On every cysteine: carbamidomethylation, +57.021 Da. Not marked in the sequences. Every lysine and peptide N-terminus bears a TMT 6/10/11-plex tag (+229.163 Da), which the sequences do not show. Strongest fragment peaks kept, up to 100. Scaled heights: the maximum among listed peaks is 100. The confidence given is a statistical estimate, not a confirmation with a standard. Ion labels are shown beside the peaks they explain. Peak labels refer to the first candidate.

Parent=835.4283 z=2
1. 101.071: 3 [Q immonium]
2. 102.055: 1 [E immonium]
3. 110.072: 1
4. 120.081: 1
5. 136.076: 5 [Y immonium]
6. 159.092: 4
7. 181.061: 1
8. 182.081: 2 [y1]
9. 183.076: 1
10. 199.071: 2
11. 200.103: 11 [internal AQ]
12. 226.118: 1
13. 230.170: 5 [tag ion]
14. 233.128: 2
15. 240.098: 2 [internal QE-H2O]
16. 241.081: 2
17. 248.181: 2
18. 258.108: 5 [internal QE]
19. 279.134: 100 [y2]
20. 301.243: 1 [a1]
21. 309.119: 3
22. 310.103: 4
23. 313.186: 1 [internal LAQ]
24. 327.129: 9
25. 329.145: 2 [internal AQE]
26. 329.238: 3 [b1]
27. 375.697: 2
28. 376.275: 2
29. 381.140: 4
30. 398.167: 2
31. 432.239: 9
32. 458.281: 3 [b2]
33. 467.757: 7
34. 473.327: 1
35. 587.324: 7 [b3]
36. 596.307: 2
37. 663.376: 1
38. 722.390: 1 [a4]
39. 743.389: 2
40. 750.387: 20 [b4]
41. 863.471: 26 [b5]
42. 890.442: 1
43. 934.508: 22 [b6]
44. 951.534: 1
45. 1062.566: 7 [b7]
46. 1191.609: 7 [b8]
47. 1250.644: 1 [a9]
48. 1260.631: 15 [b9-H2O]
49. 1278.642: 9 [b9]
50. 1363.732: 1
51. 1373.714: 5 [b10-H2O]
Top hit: VEEYLAQESIPY - near certain
Elemental formula: C74[13C]4H117N14[15N]O25 | Calculated mass: 1668.8450 Da | Mass error: -1.7 ppm | Explained intensity: 79% | Backbone bonds with an ion: 11 of 11 | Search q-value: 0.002 | Peptide ends: one end was not made by the enzyme

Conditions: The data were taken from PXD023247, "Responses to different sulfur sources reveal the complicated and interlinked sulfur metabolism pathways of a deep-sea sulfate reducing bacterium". Organism(s): Oceanidesulfovibrio marinus. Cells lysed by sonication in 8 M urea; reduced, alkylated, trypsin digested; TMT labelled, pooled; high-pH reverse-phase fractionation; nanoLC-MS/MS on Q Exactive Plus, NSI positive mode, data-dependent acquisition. The proteins underwent trypsin digestion. Acquired on Q Exactive Plus with HCD.